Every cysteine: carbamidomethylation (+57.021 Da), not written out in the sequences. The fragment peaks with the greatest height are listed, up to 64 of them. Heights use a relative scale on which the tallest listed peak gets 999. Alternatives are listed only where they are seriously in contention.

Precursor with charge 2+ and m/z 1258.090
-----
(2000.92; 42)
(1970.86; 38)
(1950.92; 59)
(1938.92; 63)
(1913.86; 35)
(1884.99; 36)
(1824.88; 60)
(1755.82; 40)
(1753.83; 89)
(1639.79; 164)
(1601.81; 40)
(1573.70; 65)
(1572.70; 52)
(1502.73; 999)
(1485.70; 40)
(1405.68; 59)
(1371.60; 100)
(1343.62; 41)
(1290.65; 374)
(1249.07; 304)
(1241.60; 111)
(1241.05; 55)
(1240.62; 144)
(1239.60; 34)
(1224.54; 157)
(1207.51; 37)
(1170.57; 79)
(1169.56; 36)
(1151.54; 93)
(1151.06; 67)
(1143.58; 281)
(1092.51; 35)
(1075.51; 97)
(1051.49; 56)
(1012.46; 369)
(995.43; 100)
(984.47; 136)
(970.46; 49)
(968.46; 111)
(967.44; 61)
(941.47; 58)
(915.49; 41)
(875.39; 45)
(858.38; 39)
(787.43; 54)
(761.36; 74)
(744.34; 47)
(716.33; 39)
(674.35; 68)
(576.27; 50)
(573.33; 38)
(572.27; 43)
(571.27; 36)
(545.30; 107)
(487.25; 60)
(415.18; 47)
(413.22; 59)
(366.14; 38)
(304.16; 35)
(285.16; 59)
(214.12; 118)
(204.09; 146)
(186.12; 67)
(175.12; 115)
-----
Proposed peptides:
  NVAQYNANHPDFPMQIEQLER at M+1, good, 90%
Formula: C109H164N32O35S
Calculated mass: 2513.1758 Da
Neutral mass: 2514.165 Da (M+1 peak)
Order not shown by the fragments: N1-V2, P13-M14, Q18-L19
Ions assigned:
-----
(2000.92; 42) (?)
(1970.86; 38) (?)
(1950.92; 59) (?)
(1938.92; 63) (y16)
(1913.86; 35) (?)
(1884.99; 36) (?)
(1824.88; 60) (y15)
(1755.82; 40) (?)
(1753.83; 89) (y14)
(1639.79; 164) (y13)
(1601.81; 40) (?)
(1573.70; 65) (?)
(1572.70; 52) (?)
(1502.73; 999) (y12)
(1485.70; 40) (y12-NH3)
(1405.68; 59) (y11)
(1371.60; 100) (b12)
(1343.62; 41) (a12)
(1290.65; 374) (y10)
(1249.07; 304) (precursor-NH3(2+))
(1241.60; 111) (?)
(1241.05; 55) (?)
(1240.62; 144) (?)
(1239.60; 34) (?)
(1224.54; 157) (b11)
(1207.51; 37) (b11-NH3)
(1170.57; 79) (?)
(1169.56; 36) (?)
(1151.54; 93) (?)
(1151.06; 67) (?)
(1143.58; 281) (y9)
(1092.51; 35) (?)
(1075.51; 97) (?)
(1051.49; 56) (y17(2+))
(1012.46; 369) (b9)
(995.43; 100) (b9-NH3)
(984.47; 136) (a9)
(970.46; 49) (?)
(968.46; 111) (?)
(967.44; 61) (?)
(941.47; 58) (?)
(915.49; 41) (y7)
(875.39; 45) (b8)
(858.38; 39) (b8-NH3)
(787.43; 54) (y6)
(761.36; 74) (b7)
(744.34; 47) (b7-NH3)
(716.33; 39) (?)
(674.35; 68) (y5)
(576.27; 50) (b5)
(573.33; 38) (?)
(572.27; 43) (?)
(571.27; 36) (?)
(545.30; 107) (y4)
(487.25; 60) (?)
(415.18; 47) (?)
(413.22; 59) (b4)
(366.14; 38) (?)
(304.16; 35) (y2)
(285.16; 59) (b3)
(214.12; 118) (b2)
(204.09; 146) (?)
(186.12; 67) (a2)
(175.12; 115) (y1)
-----

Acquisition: The biological source of the sample is Homo sapiens. Recorded for this sample: strain: OVISE; material: cultured cells; genotype: ARID1A mutant with tet-inducible wild-type ARID1A; treatment: doxycycline (ARID1A induction); dose: 1 µg/ml; time: 96 h; medium: RPMI 1640 with 10% fetal calf serum. The digestion used trypsin. Peptide fragmentation: HCD.